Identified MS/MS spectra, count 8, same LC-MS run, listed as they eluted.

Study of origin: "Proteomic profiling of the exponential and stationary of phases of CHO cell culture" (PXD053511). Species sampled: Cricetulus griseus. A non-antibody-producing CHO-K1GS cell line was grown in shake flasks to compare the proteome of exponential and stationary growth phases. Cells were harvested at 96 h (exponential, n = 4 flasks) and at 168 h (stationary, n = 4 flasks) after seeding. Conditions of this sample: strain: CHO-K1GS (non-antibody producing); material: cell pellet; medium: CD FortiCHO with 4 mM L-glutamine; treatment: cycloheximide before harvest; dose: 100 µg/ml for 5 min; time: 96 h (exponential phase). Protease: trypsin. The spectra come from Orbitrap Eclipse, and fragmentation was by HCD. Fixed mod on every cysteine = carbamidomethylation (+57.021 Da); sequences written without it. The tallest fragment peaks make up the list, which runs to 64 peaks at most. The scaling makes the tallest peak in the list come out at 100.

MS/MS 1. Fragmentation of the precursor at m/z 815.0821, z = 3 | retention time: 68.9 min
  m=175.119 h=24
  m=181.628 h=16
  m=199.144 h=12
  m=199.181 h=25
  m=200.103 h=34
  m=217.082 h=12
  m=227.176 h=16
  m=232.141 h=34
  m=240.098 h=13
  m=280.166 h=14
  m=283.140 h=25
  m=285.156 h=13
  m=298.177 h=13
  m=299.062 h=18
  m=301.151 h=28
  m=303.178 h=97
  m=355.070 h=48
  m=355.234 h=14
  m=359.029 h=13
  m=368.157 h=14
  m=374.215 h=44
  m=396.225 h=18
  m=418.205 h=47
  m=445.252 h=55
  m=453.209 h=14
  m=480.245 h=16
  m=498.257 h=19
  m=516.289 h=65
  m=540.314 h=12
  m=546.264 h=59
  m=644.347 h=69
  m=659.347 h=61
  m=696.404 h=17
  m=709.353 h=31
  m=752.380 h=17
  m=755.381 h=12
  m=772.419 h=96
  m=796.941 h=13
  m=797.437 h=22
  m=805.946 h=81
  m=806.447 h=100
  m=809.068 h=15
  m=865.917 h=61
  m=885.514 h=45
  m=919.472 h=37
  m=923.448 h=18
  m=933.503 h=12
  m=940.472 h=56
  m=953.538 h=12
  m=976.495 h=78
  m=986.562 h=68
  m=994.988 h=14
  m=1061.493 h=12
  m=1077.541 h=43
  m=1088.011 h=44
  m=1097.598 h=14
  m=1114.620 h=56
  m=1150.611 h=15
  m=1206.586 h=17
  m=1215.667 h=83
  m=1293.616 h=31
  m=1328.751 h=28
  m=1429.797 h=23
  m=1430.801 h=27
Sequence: IIQGQGVDEPLSETGFQQAAAAGR - confident, 99%
Elemental formula: C104H167N31O37
Explained intensity: 42%
Measured neutral mass: 2442.224 Da
Stretches of unproven order: G4-Q5, G6-V7, D8-E9, P10-L11, F16-Q17
Marked peaks: 175.119: y1, 199.181: a2, 200.103: int. QA, 217.082: int. SE, 227.176: b2, 232.141: y2, 280.166: int. PLS-H2O, 285.156: int. QGV, 298.177: int. PLS, 303.178: y3, 355.234: b3, 374.215: y4, 445.252: y5, 516.289: y6, 540.314: b5, 644.347: y7, 696.404: b7, 752.380: y15++, 755.381: y8-NH3, 809.068: prec-H2O+++, 919.472: y9, 923.448: b9-NH3, 940.472: b9, 976.495: y10, 1077.541: y11, 1150.611: b11, 1206.586: y12, 1293.616: y13

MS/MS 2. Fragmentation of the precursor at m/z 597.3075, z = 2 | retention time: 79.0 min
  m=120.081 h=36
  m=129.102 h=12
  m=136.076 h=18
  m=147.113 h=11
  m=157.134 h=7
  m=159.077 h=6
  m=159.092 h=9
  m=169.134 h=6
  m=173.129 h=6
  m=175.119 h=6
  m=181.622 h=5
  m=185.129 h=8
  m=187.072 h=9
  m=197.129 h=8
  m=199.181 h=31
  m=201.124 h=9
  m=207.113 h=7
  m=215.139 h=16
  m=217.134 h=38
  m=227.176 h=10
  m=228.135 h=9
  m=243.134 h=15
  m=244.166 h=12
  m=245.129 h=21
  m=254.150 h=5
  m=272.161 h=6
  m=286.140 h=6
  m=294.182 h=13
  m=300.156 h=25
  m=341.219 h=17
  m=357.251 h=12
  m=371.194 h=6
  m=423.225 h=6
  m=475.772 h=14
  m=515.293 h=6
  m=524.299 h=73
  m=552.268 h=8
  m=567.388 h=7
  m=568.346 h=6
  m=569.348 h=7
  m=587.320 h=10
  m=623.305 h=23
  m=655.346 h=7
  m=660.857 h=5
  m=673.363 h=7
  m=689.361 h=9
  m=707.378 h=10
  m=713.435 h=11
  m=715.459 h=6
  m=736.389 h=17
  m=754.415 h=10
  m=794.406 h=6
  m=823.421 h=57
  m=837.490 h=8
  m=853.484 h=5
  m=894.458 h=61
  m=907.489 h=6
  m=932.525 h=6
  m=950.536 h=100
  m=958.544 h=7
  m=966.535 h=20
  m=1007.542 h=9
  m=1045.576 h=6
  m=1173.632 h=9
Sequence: ADIASLAEEFK - confident, 99%
Elemental formula: C53H84N12O19
Explained intensity: 32%
Measured neutral mass: 1192.600 Da
Stretches of unproven order: A1-D2
Marked peaks: 120.081: immonium F, 129.102: y1-H2O, 147.113: y1, 159.077: a2, 187.072: b2, 272.161: a3, 294.182: y2, 300.156: b3, 371.194: b4, 423.225: y3, 552.268: y4, 623.305: y5, 736.389: y6, 823.421: y7, 894.458: y8, 1007.542: y9
Apparently also in the isolation window: FPPVVFYTPK (2+, m/z 597.83): 244.166: y2, 245.129: b2, 655.346: y5, 754.415: y6, 853.484: y7, 950.536: y8

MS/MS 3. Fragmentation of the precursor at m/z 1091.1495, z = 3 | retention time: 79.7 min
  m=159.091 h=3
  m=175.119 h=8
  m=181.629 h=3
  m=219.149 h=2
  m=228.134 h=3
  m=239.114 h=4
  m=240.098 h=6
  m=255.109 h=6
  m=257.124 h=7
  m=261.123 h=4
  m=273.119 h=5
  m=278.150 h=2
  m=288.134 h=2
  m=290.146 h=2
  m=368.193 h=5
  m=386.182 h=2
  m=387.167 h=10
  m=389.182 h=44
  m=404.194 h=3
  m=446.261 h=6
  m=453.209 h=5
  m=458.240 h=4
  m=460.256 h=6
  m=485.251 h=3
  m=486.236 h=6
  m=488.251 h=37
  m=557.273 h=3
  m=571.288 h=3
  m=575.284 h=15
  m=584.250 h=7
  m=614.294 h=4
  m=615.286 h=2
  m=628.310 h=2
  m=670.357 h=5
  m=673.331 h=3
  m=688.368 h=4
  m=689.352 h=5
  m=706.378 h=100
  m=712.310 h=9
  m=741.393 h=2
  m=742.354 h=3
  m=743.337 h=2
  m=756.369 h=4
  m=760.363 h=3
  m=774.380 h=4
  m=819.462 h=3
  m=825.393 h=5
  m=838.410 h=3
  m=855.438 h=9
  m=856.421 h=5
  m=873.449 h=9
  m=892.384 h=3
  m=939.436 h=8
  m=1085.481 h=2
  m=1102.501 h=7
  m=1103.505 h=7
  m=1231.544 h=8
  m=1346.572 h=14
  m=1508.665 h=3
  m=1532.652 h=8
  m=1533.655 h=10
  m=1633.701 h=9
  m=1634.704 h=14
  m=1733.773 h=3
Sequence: QQFVEYDKNNDGTVTWDEYNIQMYDR - confident, 99%
Elemental formula: C143H203N37O50S
Explained intensity: 43%
Measured neutral mass: 3270.427 Da
Stretches of unproven order: V4-V14
Marked peaks: 159.091: immonium W, 175.119: y1, 239.114: b2-H2O, 240.098: b2-NH3, 257.124: b2, 273.119: y2-NH3, 290.146: y2, 386.182: b3-H2O, 387.167: b3-NH3, 404.194: b3, 453.209: y3, 485.251: b4-H2O, 486.236: b4-NH3, 488.251: int. TVTW, 584.250: y4, 614.294: b5-H2O, 712.310: y5, 825.393: y6, 892.384: b7-H2O, 939.436: y7, 1085.481: b18++, 1102.501: y8, 1103.505: y8 isotope, 1231.544: y9, 1346.572: y10, 1532.652: y11, 1533.655: y11 isotope, 1633.701: y12, 1634.704: y12 isotope

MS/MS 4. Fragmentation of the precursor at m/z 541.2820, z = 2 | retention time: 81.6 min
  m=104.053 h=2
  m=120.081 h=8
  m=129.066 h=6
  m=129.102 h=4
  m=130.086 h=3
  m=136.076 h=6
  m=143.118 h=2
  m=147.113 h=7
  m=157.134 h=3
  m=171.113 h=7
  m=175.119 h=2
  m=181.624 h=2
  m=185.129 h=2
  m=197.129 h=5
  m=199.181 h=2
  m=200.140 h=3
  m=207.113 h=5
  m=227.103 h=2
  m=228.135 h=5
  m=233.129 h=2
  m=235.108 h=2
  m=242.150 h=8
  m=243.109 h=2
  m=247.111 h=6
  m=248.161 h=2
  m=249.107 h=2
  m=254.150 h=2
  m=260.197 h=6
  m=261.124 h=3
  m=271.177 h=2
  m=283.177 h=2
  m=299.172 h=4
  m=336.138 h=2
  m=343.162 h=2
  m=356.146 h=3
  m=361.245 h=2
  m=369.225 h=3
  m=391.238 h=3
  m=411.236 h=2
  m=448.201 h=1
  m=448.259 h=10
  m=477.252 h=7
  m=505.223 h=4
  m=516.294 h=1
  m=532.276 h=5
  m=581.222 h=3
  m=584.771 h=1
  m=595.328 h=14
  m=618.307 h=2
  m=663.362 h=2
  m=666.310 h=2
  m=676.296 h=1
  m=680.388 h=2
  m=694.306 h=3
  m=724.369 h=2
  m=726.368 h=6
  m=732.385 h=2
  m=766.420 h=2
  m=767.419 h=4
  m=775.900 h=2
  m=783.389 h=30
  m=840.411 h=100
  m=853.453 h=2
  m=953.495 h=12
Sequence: GALGGMFGMLK - confident, 99%
Elemental formula: C48H80N12O12S2
Explained intensity: 72%
Measured neutral mass: 1080.549 Da
Stretches of unproven order: G1-A2
Marked peaks: 104.053: immonium M, 120.081: immonium F, 129.066: b2, 129.102: y1-H2O, 130.086: y1-NH3, 143.118: int. LG-CO, 147.113: y1, 157.134: int. AL-CO, 171.113: int. LG, 185.129: int. AL, 228.135: int. LGG, 242.150: b3, 260.197: y2, 271.177: a4, 299.172: b4, 336.138: int. GMF, 391.238: y3, 448.259: y4, 477.252: y9++, 532.276: prec-H2O++, 595.328: y5, 726.368: y6, 783.389: y7, 840.411: y8, 953.495: y9

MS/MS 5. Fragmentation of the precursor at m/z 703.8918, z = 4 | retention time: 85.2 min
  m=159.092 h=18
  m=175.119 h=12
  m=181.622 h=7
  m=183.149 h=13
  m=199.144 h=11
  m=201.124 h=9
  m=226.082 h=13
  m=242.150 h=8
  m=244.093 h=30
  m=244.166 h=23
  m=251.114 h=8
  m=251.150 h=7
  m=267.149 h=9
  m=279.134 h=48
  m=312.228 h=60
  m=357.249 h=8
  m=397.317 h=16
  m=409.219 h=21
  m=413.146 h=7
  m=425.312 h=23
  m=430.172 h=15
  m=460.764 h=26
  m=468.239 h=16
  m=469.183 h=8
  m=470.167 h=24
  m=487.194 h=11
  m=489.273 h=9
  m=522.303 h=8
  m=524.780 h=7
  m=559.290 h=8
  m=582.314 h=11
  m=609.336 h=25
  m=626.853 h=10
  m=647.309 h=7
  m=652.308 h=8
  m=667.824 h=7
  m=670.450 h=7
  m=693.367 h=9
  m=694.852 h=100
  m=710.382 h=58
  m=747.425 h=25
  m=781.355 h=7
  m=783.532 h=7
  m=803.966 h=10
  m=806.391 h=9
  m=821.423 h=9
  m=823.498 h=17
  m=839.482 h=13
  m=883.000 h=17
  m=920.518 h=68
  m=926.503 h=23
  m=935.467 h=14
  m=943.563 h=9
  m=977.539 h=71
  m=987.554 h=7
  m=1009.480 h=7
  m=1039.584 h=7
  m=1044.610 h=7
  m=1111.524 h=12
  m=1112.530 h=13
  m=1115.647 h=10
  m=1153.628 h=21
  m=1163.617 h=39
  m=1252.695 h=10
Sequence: LHGTVGGAQNLSALGALVNISNAHLGSIK - fairly confident, 90%
Elemental formula: C122H206N38O38
Explained intensity: 20%
Measured neutral mass: 2811.538 Da
Stretches of unproven order: L1-H2, G3-T4, V5-A8, S12-A13, G15-L17, N22-K29
Marked peaks: 242.150: int. ALG, 251.150: b2, 409.219: b4, 468.239: b10++, 524.780: b11++, 559.290: b12-H2O++, 626.853: y12++, 693.367: b8, 747.425: y15++, 803.966: y16++, 821.423: b9, 839.482: y8, 883.000: y18++, 926.503: y9, 935.467: b10, 1039.584: y10, 1153.628: y11, 1252.695: y12
Apparently also in the isolation window: QDWGPITSISFR (2+, m/z 703.86): 175.119: y1, 244.093: b2, 430.172: b3, 487.194: b4, 522.303: y4, 609.336: y5, 710.382: y6, 920.518: y8, 977.539: y9, 1163.617: y10

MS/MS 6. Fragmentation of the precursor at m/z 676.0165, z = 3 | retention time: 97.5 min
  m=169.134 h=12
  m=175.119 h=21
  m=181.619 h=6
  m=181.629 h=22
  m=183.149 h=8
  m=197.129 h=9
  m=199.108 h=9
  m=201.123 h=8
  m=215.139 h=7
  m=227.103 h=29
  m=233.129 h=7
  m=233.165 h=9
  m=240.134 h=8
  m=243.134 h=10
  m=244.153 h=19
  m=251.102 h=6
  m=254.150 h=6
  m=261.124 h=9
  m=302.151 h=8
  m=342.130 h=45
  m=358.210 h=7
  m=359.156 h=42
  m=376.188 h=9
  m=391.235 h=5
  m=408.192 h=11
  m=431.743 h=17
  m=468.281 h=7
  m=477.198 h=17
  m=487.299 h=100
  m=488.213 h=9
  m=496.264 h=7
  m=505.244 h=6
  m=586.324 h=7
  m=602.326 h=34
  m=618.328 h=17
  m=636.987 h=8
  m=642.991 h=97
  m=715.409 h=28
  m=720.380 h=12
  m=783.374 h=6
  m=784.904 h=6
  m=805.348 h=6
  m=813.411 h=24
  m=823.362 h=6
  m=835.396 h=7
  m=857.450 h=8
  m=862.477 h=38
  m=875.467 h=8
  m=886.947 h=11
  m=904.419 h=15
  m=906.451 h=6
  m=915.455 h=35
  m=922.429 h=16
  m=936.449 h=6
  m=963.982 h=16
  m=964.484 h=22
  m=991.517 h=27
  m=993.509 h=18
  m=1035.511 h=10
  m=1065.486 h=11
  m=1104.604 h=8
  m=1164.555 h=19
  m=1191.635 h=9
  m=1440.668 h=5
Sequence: VPGFGETFSLEFLDPSKR - confident, 99%
Elemental formula: C94H140N22O28
Explained intensity: 66%
Measured neutral mass: 2025.028 Da
Stretches of unproven order: T7-F8, P15-K17
Marked peaks: 169.134: a2, 175.119: y1, 197.129: b2, 201.123: int. SL, 215.139: int. LE-CO, 243.134: int. LE, 244.153: y4++, 254.150: b3, 302.151: int. PGF, 358.210: y6++, 376.188: int. FLD, 431.743: y7++, 487.299: y4, 488.213: int. PGFGE, 496.264: y8++, 602.326: y5, 642.991: y17+++, 715.409: y6, 720.380: y12++, 784.904: y13++, 813.411: y14++, 835.396: b8, 862.477: y7, 886.947: y15++, 904.419: b9-H2O, 906.451: y16-H2O++, 915.455: y16++, 922.429: b9, 963.982: y17++, 964.484: y17++ isotope, 991.517: y8, 1035.511: b10, 1104.604: y9, 1164.555: b11, 1191.635: y10

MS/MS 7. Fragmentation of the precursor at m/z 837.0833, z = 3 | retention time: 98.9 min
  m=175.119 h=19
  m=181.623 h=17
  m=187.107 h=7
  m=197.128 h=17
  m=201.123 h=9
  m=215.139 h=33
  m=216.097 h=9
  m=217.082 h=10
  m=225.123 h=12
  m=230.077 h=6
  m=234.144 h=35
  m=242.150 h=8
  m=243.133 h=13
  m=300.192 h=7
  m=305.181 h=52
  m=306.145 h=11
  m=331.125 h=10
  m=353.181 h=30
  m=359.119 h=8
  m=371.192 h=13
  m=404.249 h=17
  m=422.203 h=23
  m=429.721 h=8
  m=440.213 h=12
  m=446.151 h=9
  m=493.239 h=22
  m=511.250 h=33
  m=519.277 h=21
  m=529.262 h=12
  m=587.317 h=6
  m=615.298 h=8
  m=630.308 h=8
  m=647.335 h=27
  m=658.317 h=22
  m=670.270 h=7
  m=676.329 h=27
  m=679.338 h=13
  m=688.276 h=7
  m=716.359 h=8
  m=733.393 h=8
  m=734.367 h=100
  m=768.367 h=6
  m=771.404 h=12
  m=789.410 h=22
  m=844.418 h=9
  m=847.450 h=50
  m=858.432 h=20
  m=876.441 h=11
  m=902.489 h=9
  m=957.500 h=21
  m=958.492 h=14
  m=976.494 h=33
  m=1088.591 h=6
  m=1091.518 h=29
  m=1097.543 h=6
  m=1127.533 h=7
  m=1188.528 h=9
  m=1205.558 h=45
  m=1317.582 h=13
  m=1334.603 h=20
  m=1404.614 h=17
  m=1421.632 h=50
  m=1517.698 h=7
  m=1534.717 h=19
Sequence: EIQSAFISVLSENDELSQDVASK - confident, 99%
Elemental formula: C107H173N27O42
Explained intensity: 83%
Measured neutral mass: 2508.228 Da
Stretches of unproven order: E1-I2, S4-A5, S22-K23
Marked peaks: 187.107: int. SV, 201.123: int. IS, 215.139: a2, 216.097: int. QS, 217.082: int. SE, 225.123: b2-H2O, 230.077: int. ND, 234.144: y2, 242.150: int. IQ, 243.133: b2, 300.192: int. ISV, 305.181: y3, 306.145: int. SAF, 331.125: int. SEN, 353.181: b3-H2O, 359.119: int. END, 371.192: b3, 404.249: y4, 440.213: b4-H2O, 446.151: int. SEND, 511.250: b5-H2O, 519.277: y5, 529.262: b5, 630.308: y6-NH3, 647.335: y6, 658.317: b6-H2O, 676.329: b6, 716.359: y7-H2O, 734.367: y7, 771.404: b7-H2O, 789.410: b7, 847.450: y8, 858.432: b8-H2O, 876.441: b8, 957.500: b9-H2O, 958.492: b9-NH3, 976.494: y9, 1088.591: b10, 1091.518: y10, 1188.528: y11-NH3, 1205.558: y11, 1317.582: y12-NH3, 1334.603: y12, 1404.614: y13-NH3, 1421.632: y13, 1517.698: y14-NH3, 1534.717: y14

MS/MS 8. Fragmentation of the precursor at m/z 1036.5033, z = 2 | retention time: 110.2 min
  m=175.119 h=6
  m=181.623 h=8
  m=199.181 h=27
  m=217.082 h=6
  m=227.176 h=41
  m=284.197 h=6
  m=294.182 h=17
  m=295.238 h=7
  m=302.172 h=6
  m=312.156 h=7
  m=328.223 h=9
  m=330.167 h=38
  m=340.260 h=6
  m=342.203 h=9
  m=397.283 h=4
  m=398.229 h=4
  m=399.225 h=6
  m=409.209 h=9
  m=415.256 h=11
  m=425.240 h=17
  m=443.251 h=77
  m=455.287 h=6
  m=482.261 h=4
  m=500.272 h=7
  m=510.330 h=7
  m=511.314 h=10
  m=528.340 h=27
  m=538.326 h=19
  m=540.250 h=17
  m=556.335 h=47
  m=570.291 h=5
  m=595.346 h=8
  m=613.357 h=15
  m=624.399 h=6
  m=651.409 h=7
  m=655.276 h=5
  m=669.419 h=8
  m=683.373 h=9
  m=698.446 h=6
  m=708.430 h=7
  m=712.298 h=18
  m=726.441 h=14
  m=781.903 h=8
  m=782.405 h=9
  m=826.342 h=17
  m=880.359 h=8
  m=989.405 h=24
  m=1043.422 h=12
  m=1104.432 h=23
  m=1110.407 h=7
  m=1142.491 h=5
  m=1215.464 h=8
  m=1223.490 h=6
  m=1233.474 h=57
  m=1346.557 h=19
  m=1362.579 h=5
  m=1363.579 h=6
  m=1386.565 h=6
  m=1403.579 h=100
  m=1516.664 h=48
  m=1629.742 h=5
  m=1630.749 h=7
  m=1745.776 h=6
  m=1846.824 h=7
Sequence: LLTDILGIEDYNGDMDFK - confident, 99%
Elemental formula: C92H142N20O32S
Explained intensity: 80%
Measured neutral mass: 2070.992 Da
Stretches of unproven order: F17-K18
Marked peaks: 199.181: a2, 217.082: int. TD, 227.176: b2, 284.197: int. ILG, 294.182: y2, 312.156: int. LTD-H2O, 328.223: b3, 330.167: int. LTD, 342.203: int. DIL, 397.283: int. ILGI, 399.225: int. DILG, 409.209: y3, 415.256: a4, 425.240: b4-H2O, 443.251: b4, 528.340: a5, 538.326: b5-H2O, 540.250: y4, 556.335: b5, 651.409: b6-H2O, 655.276: y5, 669.419: b6, 698.446: a7, 708.430: b7-H2O, 712.298: y6, 726.441: b7, 826.342: y7, 989.405: y8, 1104.432: y9, 1215.464: y10-H2O, 1233.474: y10, 1346.557: y11, 1386.565: y12-NH3, 1403.579: y12, 1516.664: y13, 1629.742: y14, 1630.749: y14 isotope